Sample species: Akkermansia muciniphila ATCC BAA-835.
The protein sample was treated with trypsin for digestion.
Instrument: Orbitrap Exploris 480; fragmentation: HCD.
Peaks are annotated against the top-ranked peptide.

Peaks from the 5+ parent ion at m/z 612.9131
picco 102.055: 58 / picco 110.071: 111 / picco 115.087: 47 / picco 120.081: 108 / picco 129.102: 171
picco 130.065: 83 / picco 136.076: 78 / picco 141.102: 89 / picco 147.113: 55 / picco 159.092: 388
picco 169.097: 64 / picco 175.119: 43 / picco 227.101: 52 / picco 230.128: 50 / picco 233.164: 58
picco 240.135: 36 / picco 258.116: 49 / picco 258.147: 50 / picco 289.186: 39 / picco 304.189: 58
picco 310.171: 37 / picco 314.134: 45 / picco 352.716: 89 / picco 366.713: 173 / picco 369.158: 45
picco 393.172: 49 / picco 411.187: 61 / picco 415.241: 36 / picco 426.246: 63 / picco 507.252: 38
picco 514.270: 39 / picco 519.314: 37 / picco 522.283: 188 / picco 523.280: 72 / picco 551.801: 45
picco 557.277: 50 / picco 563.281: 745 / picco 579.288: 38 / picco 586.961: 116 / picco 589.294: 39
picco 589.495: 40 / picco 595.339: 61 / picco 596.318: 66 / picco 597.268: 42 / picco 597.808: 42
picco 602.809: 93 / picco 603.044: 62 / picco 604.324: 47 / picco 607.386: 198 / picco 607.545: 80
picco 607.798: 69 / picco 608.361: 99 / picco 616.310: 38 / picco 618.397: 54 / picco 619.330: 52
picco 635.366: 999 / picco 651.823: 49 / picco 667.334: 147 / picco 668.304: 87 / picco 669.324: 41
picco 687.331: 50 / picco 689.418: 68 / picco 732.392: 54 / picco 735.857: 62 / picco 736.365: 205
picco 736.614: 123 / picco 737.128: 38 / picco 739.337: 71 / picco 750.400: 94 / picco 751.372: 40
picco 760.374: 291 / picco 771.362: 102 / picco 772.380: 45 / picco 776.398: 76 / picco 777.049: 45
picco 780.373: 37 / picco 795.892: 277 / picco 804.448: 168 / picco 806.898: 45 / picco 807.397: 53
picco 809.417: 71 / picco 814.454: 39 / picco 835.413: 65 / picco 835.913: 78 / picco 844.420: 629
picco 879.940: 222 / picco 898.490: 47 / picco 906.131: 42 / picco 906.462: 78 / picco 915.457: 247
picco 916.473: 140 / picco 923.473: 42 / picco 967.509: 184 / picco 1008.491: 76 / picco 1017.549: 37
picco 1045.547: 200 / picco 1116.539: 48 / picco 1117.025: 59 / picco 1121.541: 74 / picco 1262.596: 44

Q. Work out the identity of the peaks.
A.
147.113 y1
289.186 y3
426.246 y4
602.809 y11^2
667.334 y12^2
760.374 y13^2
507.252 y13^3
795.892 y14^2
844.420 y15^2
563.281 y15^3
879.940 y16^2
586.961 y16^3
915.457 y17^2
1008.491 y18^2
1116.539 y20^2
777.049 y21^3
522.283 b4
635.366 b5
366.713 b6^2
415.241 b7^2
1045.547 b9
523.280 b9^2
129.102 y1-18
751.372 y13-18^2
835.413 y15-18^2
835.913 y15-17^2
898.490 b8-18
514.270 b9-18^2
607.798 b10-17^2
1017.549 a9
141.102 internal AP-28
169.097 internal AP
240.135 internal AAP
314.134 internal PSE
411.187 internal PPSE
597.268 internal PPSEW
668.304 internal PPSEWA
102.055 Imm-E
110.071 Imm-H
120.081 Imm-F
159.092 Imm-W

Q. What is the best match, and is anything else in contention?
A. ARFFLPPSEWAAPAWELRGDEAHHAAK
How sure: very strong
Close rivals: n/a

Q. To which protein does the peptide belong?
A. Ribosomal RNA small subunit methyltransferase E (Amuc_1461, B2UL10), residues 2 to 28.

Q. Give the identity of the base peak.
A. For m/z 635.366, the assignment is b5: the first 5 residues (ARFFL), charge 1+.

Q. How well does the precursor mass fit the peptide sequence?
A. m/z (calc) = 612.9104; error = +4.5 ppm.

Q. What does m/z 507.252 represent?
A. For m/z 507.252, the assignment is y13^3: the last 13 residues (WELRGDEAHHAAK), charge 3+.